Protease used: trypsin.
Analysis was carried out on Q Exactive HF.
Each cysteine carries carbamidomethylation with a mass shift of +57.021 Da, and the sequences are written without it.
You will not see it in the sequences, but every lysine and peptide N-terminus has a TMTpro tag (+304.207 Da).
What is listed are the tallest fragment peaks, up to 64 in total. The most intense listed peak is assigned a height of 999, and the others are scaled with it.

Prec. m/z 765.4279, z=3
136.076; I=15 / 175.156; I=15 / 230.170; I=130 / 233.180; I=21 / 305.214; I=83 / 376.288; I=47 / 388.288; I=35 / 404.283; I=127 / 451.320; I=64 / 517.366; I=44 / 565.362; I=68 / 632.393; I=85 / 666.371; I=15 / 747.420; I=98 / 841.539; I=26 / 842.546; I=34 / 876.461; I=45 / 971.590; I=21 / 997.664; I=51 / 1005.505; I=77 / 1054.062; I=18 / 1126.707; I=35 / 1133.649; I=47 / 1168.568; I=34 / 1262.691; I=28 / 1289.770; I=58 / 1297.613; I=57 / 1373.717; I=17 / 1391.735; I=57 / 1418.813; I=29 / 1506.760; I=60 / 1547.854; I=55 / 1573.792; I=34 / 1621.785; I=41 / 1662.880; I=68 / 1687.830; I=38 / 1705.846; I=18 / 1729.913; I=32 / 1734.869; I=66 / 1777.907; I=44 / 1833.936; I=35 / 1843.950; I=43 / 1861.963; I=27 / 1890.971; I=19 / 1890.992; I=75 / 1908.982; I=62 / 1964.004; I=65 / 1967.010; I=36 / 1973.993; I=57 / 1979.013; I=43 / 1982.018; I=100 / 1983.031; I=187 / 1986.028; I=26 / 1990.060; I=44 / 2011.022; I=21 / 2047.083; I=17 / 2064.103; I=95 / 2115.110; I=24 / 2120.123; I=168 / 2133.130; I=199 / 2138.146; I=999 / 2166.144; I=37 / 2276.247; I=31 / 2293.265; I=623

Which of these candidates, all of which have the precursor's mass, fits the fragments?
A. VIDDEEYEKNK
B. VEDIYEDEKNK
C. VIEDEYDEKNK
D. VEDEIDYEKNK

The answer is VIDDEEYEKNK, option A. Match counts for b and y ions: 20 for A, 10 for B, 12 for C and 12 for D.

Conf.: 0.99
Fragment ions: {"404.283": "b1", "747.420": "b4", "632.393": "b3", "305.214": "whole tag", "1005.505": "b6", "1890.992": "y10", "1662.880": "y8", "565.362": "y2", "451.320": "y1", "1289.770": "y5", "1297.613": "b8", "1547.854": "y7", "997.664": "y3", "376.288": "a1", "876.461": "b5", "1777.907": "y9", "517.366": "b2", "1843.950": "b10", "1126.707": "y4", "1168.568": "b7", "1729.913": "b9", "1418.813": "y6", "136.076": "imm Y"}